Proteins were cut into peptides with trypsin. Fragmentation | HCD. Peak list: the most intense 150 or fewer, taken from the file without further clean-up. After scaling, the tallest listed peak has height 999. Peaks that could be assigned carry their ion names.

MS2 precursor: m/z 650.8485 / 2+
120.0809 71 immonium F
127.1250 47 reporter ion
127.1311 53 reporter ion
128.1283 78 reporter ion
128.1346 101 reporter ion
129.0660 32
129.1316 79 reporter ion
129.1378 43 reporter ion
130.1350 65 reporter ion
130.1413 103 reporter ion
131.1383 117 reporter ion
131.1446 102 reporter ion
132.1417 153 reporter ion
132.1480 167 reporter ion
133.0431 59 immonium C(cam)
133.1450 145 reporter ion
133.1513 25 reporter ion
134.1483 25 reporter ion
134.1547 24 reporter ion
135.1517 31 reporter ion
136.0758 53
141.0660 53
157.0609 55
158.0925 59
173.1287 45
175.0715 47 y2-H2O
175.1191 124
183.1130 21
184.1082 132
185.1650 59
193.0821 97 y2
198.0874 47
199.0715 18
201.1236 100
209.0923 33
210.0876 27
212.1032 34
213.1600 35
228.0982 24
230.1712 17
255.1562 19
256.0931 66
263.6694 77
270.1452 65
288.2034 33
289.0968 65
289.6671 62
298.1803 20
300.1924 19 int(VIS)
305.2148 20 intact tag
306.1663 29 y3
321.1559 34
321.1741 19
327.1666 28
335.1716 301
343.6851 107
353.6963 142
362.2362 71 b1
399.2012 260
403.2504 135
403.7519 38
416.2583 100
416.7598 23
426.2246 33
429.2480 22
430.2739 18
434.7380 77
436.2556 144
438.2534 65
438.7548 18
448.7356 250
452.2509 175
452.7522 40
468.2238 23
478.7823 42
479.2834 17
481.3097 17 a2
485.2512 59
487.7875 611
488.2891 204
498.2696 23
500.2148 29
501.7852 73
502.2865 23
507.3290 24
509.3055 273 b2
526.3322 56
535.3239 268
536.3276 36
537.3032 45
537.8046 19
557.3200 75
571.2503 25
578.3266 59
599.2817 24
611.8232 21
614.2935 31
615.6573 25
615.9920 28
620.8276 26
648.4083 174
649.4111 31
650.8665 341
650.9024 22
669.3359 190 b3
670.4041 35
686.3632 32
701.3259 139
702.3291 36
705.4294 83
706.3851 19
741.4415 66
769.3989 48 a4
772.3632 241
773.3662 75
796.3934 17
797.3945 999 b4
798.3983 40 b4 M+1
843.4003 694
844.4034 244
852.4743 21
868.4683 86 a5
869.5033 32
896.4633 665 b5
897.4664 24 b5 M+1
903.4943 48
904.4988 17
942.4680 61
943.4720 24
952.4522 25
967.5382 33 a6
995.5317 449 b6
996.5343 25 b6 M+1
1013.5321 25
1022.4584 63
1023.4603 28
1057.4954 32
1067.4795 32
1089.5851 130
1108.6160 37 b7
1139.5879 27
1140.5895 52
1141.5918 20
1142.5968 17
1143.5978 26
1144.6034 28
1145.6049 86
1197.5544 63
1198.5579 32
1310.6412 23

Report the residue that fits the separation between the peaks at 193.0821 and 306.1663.
Gap of 113.0842 observed, consistent with residue mass 113.0841 for leucine or isoleucine (L/I).

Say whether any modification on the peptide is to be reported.
Yes. Present: a TMTpro tag on the N-terminus and carbamidomethylation on C3.

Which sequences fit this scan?
1) (tmtpro)-GFC(cam)QVVISS (confidence 0.99)

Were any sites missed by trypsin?
None present.